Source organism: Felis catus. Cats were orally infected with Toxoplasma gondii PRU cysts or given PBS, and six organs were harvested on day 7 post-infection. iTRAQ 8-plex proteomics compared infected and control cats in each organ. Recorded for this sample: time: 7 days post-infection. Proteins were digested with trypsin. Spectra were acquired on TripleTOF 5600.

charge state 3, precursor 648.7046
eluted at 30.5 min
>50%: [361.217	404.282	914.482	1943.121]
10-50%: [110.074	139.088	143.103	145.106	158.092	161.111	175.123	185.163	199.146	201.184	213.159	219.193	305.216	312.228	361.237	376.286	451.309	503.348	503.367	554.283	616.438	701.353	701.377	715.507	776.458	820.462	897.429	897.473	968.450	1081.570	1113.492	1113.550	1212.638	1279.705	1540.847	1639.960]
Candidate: [+304.2054]-VVIVVTDGRPQDSVR
Posterior probability: 0.99
PTMs: an iTRAQ 8-plex tag on the N-terminus
Formula: C77[13C]7H146N25[15N]O26
Calculated mass: 1943.1107 Da
Error: -9.6 ppm
Explained intensity: 50%
Bonds covered: 7 of 14
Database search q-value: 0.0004
Stretches of unproven order: V5-D7, G8-R9, P10-D12, S13-R15
Fragment matches: 158.092 is y1-NH3+; 199.146 is int(VV); 213.159 is int(VI); 312.228 is int(VIV); 361.217 is y3+; 376.286 is a1+; 404.282 is b1+; 503.348 is b2+; 616.438 is b3+; 701.353 is y6+; 715.507 is b4+; 914.482 is y8+; 1113.550 is y10-NH3+; 1540.847 is y14+